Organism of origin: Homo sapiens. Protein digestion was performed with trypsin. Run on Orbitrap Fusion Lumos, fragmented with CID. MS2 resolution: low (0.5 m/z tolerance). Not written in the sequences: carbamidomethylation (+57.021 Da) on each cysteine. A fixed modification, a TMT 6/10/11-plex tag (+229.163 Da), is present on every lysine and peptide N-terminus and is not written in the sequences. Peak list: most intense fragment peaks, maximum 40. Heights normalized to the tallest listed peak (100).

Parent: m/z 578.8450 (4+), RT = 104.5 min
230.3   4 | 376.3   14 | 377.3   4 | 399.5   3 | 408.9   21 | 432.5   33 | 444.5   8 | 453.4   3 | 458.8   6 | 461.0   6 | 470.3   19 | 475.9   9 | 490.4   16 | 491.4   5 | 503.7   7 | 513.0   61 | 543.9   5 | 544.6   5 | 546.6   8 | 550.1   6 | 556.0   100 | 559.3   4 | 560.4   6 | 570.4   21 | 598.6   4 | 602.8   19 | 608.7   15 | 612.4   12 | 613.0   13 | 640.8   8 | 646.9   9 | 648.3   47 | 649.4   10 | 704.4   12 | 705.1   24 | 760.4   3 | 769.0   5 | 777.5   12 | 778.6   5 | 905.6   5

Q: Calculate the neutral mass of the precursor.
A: 2311.351 Da, which is the difference m/z − 1.00728 multiplied by 4.

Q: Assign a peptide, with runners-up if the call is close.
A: KITDGLHALQEASNK
Chance of being right: 99%

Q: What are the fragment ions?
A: b(11) 3+ (556.0), b(10) 3+ (513.0), y(4) (648.3), b(8) 3+ (432.5), b(7) 3+ (408.9), b(9) 3+ (470.3), y(2) (490.4), b(13) 3+ (608.7), y(1) (376.3), b(7) 2+ (612.4), b(9) 2+ (704.4), y(5) (777.5), y(4) 13C (649.4), y(3)-NH3 (560.4), b(4) 2+ (458.8), y(5) 13C (778.6), b(6) 2+ (543.9), y(6) (905.6), y(2) 13C (491.4), y(1) 13C (377.3), y(6) 2+ (453.4), y(5)-NH3 (760.4)

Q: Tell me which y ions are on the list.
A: y1, y2, y4, y5 and y6.